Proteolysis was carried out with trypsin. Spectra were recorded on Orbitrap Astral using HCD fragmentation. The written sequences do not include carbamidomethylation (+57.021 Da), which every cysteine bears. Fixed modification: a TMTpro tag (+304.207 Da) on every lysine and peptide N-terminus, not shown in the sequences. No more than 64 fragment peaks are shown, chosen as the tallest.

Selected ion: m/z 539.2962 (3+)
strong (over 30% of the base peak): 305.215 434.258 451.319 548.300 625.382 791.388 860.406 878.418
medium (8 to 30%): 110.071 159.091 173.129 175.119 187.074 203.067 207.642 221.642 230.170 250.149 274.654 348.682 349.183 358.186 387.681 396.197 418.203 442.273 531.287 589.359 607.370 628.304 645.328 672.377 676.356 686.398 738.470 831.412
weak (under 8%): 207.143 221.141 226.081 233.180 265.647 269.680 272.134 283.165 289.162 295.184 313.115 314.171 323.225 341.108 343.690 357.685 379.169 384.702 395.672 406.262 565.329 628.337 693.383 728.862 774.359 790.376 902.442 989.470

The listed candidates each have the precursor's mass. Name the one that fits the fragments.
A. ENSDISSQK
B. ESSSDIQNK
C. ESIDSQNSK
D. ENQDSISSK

ENQDSISSK, candidate D. The b and y ion matches total 3 for A, 3 for B, 4 for C and 9 for D.

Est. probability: 99%
What each peak is: 451.319 y1, 269.680 y2^2, 625.382 y3, 738.470 y4, 434.258 b1, 548.300 b2, 676.356 b3, 791.388 b4, 878.418 b5, 607.370 y3-H2O, 774.359 b4-NH3, 860.406 b5-H2O, 406.262 a1, 203.067 int DS, 305.215 tag ion